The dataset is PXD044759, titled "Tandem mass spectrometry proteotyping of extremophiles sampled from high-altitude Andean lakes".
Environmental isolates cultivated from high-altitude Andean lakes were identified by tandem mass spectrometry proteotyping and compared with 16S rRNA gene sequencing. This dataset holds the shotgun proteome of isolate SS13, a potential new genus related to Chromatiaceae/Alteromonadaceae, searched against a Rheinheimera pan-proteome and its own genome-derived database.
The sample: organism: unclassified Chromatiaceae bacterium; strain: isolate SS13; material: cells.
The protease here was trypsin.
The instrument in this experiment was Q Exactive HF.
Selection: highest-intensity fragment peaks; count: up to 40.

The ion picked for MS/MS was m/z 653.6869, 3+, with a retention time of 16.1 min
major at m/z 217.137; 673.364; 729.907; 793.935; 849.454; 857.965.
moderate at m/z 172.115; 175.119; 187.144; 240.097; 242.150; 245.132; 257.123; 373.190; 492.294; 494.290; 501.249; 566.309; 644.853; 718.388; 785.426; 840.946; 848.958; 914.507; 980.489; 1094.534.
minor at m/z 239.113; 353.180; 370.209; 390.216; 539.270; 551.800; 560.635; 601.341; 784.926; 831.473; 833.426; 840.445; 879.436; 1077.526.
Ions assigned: 175.119 (y(1) +R), 492.294 (y(4) +FVA), 718.388 (y(6) +PE), 831.473 (y(7) +I), 494.290 (y(8)^2 +R), 551.800 (y(9)^2 +D), 601.341 (y(10)^2 +V), 644.853 (y(11)^2 +S), 673.364 (y(12)^2 +G), 729.907 (y(13)^2 +I), 793.935 (y(14)^2 +Q), 857.965 (y(15)^2 +Q), 914.507 (y(16)^2 +L), 245.132 (b(2) +ML), 373.190 (b(3) +Q), 501.249 (b(4) +Q), 784.926 (y(14)-H2O^2), 785.426 (y(14)-NH3^2), 848.958 (y(15)-H2O^2), 849.454 (y(15)-NH3^2), 217.137 (a(2)), 242.150 (int LQ), 257.123 (int QQ), 370.209 (int LQQ)
Top hit: MLQQIGSVDRIPEFVAR, probability 0.99
Molecular formula: C86H143N25O25S | Monoisotopic mass: 1958.0408 Da | Precursor error: -1.0 ppm | Explained intensity: 80% | Bonds covered: 13 of 16